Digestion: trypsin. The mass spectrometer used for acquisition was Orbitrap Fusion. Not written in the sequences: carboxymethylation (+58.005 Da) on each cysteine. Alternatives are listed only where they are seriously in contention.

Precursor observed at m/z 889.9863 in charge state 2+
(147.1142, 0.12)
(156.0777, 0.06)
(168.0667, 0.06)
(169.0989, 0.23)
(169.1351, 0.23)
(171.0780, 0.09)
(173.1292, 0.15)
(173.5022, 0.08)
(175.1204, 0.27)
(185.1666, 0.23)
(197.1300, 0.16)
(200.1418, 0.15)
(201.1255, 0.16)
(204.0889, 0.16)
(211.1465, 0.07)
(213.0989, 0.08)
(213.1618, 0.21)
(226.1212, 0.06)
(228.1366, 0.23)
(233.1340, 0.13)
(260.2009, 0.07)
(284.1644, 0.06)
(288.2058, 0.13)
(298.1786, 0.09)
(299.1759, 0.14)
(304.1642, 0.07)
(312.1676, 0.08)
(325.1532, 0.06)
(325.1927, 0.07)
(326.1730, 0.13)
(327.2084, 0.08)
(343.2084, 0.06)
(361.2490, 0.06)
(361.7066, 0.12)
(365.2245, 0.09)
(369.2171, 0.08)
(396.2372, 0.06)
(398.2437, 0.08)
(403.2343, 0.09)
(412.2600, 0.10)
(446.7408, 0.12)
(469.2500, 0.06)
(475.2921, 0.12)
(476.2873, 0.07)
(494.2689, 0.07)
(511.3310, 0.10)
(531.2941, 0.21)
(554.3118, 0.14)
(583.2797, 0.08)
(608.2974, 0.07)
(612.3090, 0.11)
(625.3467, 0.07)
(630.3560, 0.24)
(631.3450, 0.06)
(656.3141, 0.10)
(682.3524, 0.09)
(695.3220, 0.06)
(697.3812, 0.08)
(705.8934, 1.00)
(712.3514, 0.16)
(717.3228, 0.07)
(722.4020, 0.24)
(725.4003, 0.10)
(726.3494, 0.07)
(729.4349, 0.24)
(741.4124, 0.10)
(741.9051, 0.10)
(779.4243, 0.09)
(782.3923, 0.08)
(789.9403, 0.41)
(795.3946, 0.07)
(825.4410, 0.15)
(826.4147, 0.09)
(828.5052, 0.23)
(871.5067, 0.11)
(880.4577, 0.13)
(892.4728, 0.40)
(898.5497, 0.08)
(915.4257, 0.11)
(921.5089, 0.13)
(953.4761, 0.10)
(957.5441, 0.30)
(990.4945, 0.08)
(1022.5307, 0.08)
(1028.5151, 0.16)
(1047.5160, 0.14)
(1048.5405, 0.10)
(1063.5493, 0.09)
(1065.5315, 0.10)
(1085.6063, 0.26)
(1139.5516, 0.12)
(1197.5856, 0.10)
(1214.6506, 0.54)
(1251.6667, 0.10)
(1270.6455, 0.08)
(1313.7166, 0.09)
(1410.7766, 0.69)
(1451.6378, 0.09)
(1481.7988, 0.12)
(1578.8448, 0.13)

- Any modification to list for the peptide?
  No, none.

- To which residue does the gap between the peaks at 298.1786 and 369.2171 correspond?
  Subtraction gives 71.0385, which matches the residue mass of alanine (A) (71.0371).

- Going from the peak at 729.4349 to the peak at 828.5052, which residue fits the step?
  The separation is 99.0703, consistent with valine (V) at residue mass 99.0684.

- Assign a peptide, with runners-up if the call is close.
  1) SLPAPVEQEVVVQVER - very high

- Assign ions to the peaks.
  175.1204 y1, 304.1642 y2, 403.2343 y3, 531.2941 y4, 630.3560 y5, 729.4349 y6, 828.5052 y7, 957.5441 y8, 1085.6063 y9, 1214.6506 y10, 1313.7166 y11, 1410.7766 y12, 705.8934 y12^2, 1481.7988 y13, 741.4124 y13^2, 1578.8448 y14, 789.9403 y14^2, 201.1255 b2, 298.1786 b3, 369.2171 b4, 697.3812 y12-NH3^2, 173.1292 a2, 326.1730 internal PVE, 327.2084 internal VVQ, 365.2245 internal PAPV, 494.2689 internal PAPVE, 583.2797 internal PVEQE, 682.3524 internal PVEQEV